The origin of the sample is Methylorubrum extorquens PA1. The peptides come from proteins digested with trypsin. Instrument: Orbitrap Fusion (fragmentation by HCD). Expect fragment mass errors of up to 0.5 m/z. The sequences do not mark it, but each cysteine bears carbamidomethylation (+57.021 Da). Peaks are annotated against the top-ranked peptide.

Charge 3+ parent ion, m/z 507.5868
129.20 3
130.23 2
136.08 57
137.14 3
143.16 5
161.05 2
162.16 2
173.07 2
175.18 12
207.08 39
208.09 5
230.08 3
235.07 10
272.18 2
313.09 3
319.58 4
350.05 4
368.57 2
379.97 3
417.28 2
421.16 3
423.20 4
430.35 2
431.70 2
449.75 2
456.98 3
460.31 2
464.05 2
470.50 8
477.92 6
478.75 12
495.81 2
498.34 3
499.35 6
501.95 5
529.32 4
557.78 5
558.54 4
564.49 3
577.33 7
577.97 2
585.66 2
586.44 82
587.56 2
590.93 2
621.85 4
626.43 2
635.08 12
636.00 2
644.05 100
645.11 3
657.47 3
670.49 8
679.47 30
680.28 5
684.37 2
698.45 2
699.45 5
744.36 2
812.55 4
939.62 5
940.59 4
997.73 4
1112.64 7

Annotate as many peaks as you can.
175.18 y_1 +R; 430.35 y_7^2+; 478.75 y_8^2+ +P; 557.78 y_10^2+ +GT; 586.44 y_11^2+ +G; 644.05 y_12^2+ +D; 679.47 y_13^2+ +A; 235.07 b_2 +YA; 350.05 b_3 +D; 464.05 b_5 +GG; 635.08 y_12-H2O^2+; 207.08 a_2; 136.08 Y immonium

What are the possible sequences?
YADGGTPTAQLRDR
How sure: near certain